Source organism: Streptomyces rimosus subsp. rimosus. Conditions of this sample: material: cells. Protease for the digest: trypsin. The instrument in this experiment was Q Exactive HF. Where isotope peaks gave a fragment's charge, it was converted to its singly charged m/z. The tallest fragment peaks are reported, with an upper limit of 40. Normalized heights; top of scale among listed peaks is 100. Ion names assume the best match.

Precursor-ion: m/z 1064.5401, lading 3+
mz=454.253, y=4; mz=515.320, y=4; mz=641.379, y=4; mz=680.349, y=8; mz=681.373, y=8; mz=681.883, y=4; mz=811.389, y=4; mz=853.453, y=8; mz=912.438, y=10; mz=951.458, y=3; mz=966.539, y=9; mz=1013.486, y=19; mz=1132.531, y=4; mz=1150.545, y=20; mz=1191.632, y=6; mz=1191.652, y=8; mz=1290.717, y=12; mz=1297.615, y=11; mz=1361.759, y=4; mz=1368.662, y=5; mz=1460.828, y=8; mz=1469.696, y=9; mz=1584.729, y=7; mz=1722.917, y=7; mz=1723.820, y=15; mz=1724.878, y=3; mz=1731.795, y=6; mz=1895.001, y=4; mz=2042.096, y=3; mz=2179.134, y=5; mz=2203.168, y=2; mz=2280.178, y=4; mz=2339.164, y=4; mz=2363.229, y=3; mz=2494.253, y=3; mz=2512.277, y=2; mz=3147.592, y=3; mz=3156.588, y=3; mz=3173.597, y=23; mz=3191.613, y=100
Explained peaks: y4+ = 454.253, y6+ = 680.349, y7+ = 811.389, y8+ = 912.438, y9+ = 1013.486, y10+ = 1150.545, y11+ = 1297.615, y12+ = 1368.662, y13+ = 1469.696, y14+ = 1584.729, y15+ = 1731.795, y17++ = 951.458, y21+ = 2339.164, b6+ = 641.379, b8+ = 853.453, b9+ = 966.539, b11+ = 1191.652, b12+ = 1290.717, b13+ = 1361.759, b14+ = 1460.828, b16+ = 1722.917, b18+ = 1895.001, b20+ = 2179.134, b21+ = 2280.178, b23+ = 2512.277, y10-H2O+ = 1132.531, b22-H2O+ = 2363.229, b23-H2O+ = 2494.253, p+ = 3191.613
Ranking: {"TAQALRPDLPQVAVFDTAFHTTMPEHAAR": "99%"}
Modifications: none | Chemical formula: C141H219N41O42S | Theoretical neutral mass: 3190.5982 Da | Share of listed intensity explained: 80% | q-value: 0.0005 | Measured neutral mass: 3190.598 Da | Order taken from the database: T1-R6, P7-D8, P10-Q11, P24-E25, H26-R29